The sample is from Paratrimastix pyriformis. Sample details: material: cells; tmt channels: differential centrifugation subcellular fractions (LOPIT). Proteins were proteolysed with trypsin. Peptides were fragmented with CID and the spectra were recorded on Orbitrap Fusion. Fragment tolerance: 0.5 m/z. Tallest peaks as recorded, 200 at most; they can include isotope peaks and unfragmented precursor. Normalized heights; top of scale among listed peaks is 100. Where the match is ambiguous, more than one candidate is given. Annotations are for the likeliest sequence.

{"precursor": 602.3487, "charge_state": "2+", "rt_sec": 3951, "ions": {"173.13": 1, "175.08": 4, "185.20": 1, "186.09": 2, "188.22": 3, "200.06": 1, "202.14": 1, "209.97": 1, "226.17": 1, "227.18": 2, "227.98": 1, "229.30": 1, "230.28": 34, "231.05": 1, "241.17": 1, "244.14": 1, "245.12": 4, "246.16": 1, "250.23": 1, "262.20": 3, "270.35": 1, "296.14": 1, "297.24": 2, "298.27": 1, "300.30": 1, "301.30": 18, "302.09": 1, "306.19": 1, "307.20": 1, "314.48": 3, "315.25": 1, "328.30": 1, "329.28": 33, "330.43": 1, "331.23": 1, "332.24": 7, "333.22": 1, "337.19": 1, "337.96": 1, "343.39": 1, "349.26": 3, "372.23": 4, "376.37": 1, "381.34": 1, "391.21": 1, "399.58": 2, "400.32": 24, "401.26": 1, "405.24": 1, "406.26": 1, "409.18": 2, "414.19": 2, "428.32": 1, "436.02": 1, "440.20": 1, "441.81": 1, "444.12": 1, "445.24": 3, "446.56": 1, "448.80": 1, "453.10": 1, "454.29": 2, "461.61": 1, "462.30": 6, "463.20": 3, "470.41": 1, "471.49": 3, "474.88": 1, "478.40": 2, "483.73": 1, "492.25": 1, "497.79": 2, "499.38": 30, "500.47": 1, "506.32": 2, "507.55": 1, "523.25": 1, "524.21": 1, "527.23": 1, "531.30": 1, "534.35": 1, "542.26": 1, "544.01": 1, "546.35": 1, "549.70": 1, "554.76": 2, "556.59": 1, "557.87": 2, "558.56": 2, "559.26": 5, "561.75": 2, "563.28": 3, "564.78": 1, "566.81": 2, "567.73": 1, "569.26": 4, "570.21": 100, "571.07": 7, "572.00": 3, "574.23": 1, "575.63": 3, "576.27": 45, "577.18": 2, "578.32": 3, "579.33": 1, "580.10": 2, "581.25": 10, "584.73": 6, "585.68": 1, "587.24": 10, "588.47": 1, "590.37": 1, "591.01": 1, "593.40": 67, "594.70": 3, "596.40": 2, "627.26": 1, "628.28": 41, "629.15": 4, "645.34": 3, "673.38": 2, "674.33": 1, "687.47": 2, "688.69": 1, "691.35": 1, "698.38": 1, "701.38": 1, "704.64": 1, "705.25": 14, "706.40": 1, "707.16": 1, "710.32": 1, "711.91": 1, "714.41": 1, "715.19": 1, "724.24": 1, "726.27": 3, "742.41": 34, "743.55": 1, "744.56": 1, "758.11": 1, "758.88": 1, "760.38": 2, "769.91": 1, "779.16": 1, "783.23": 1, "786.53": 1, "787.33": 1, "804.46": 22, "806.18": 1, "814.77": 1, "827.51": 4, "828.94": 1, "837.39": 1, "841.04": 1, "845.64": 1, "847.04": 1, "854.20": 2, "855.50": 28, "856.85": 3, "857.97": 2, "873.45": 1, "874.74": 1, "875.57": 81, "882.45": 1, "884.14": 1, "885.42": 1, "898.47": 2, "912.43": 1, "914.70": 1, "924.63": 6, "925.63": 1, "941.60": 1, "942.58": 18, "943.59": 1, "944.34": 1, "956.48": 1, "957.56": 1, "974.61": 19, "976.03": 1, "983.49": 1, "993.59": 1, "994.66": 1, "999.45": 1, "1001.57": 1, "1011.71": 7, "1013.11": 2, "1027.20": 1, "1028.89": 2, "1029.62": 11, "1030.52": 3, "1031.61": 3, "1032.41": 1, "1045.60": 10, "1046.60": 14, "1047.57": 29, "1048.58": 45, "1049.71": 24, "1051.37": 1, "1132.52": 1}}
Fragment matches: 175.08 y1+ +R, 262.20 y2+ +S, 349.26 y3+ +S, 462.30 y4+ +L, 576.27 y5+ +N, 705.25 y6+ +E, 804.46 y7+ +V, 875.57 y8+ +A, 329.28 b1+ +[TMT6plex]-V, 400.32 b2+ +A, 499.38 b3+ +V, 628.28 b4+ +E, 742.41 b5+ +N, 855.50 b6+ +L, 942.58 b7+ +S, 1029.62 b8+ +S, 245.12 y2-NH3+, 332.24 y3-NH3+, 445.24 y4-NH3+, 559.26 y5-NH3+, 924.63 b7-H2O+, 1011.71 b8-H2O+, 301.30 a1+, 372.23 a2+, 471.49 a3+, 827.51 a6+, 593.40 precursor-H2O++, 401.26 b2+ isotope, 500.47 b3+ isotope, 577.18 y5+ isotope, 629.15 b4+ isotope, 706.40 y6+ isotope, 743.55 b5+ isotope, 925.63 b7-H2O+ isotope, 943.59 b7+ isotope, 1030.52 b8+ isotope
Putative peptide: [TMT6plex]-VAVENLSSR
Confidence: almost certain, 99%
Calculated mass: 1202.6822 Da; Mass error: +0.5 ppm; Share of listed intensity explained: 53%; Backbone bonds with an ion: 8 of 8; Protein match: Serine/arginine-rich splicing factor 4 (PAPYR_10565, A0ABQ8U5N9); Position in protein: 93-101; Species: Paratrimastix pyriformis; Stretches of unproven order: none